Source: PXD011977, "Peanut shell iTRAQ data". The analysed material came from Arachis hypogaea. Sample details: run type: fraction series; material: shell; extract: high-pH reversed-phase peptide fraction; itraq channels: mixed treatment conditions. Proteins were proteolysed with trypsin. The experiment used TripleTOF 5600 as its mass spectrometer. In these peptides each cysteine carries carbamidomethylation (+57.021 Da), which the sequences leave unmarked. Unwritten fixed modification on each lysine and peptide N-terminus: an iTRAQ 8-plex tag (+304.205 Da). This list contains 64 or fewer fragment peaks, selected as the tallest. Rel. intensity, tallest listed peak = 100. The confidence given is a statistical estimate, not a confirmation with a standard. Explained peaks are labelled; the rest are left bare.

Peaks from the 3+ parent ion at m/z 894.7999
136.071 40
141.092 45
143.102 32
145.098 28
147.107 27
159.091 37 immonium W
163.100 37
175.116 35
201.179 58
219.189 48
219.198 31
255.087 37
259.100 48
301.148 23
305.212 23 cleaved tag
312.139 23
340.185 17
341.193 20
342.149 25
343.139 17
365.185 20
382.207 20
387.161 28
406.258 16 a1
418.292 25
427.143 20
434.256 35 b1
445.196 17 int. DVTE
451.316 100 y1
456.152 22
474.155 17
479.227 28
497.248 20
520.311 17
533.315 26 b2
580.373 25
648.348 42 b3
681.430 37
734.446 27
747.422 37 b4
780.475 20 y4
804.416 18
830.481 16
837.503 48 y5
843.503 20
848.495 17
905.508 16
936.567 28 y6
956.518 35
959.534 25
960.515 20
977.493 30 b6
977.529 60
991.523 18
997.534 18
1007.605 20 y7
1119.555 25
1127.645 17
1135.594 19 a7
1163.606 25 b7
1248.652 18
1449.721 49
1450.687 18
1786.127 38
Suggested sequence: EVDVTEWNGDILAVGVTEK [99%]
PTMs: only the fixed ones
Chemical formula: C105[13C]14H192N28[15N]2O39
Calculated monoisotopic mass: 2681.4373 Da
Error: -22.2 ppm
Share of listed intensity explained: 28%
Order taken from the database: T5-E6, N8-L12, V16-E18